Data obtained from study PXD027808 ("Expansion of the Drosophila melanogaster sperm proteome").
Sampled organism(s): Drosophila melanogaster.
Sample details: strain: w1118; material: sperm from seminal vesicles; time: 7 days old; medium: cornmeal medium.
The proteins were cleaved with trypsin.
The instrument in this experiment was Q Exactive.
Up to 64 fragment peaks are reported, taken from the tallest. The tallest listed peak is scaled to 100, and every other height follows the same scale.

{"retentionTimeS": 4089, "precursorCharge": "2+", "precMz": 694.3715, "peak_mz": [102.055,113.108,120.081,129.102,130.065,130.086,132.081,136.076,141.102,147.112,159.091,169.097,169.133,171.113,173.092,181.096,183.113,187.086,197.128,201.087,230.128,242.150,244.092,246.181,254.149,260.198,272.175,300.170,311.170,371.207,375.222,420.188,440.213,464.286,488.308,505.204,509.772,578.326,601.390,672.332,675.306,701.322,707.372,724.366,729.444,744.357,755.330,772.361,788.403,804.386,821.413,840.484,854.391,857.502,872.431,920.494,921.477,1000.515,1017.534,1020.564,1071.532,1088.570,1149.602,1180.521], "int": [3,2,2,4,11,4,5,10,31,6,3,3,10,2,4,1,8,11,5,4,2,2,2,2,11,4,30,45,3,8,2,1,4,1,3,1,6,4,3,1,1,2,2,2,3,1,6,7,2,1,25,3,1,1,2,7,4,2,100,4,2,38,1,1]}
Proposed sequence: LWAPVNENFAVK
Conf.: near certain, 99%
PTMs: none
Formula: C66H98N16O17
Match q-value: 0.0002
Species: Drosophila melanogaster
Precursor neutral mass: 1386.728 Da
Order not shown by the fragments: L1-W2, P4-V5
Annotated peaks: 1017.53 -> y9; 300.17 -> b2; 1088.57 -> y10; 141.10 -> internal AP-CO; 272.18 -> a2; 821.41 -> y7; 169.13 -> internal PV-CO; 371.21 -> b3; 147.11 -> y1; 197.13 -> internal PV; 440.21 -> internal PVNE; 130.09 -> y1-NH3; 129.10 -> y1-H2O; 578.33 -> y5; 311.17 -> internal PVN; 159.09 -> imm W; 169.10 -> internal AP; 102.06 -> imm E; 701.32 -> internal PVNENF; 120.08 -> imm F; 171.11 -> internal AV; 1071.53 -> b9; 246.18 -> y2; 1000.52 -> y9-NH3; 707.37 -> y6; 244.09 -> internal NE; 804.39 -> y7-NH3; 505.20 -> internal NENF; 464.29 -> y4